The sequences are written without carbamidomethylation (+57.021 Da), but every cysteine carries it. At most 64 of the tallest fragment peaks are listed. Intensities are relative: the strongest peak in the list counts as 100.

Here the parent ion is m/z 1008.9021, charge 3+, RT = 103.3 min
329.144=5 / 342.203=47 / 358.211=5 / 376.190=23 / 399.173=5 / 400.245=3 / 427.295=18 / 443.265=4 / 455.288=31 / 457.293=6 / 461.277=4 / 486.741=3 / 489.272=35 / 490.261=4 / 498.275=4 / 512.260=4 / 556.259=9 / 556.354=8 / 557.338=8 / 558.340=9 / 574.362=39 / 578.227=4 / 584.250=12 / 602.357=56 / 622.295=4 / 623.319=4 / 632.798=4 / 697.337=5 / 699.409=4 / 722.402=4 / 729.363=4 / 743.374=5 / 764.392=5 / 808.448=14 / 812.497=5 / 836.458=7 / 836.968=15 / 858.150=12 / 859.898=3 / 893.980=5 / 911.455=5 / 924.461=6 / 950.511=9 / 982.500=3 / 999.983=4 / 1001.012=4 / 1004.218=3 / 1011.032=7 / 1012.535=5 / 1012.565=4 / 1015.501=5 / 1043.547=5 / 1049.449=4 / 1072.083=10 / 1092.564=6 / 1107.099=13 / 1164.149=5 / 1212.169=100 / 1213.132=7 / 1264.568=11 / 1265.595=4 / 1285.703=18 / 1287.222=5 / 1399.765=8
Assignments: y21++ at 1212.169; b5 at 602.357; b3 at 342.203; a5 at 574.362; internal LDLF at 489.272; b4 at 455.288; internal DLF at 376.190; a4 at 427.295; y22++ at 1285.703; y19++ at 1107.099; y16++ at 950.511; y24++ at 1399.765; y14++ at 836.458; y15++ at 893.980; internal LFP at 358.211; b7 at 812.497; b6 at 699.409; b9 at 1012.565
Candidates: {"LLDLFPLAEIIDFLEANEVQRPVTIR": "45%", "LIDLFPLAEIIDFLEANEVQRPVTIR": "45%"}

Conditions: Organism of origin: Adineta vaga. The sample: material: whole animal soluble protein extract. The proteins were cleaved with trypsin. Instrument | timsTOF Pro.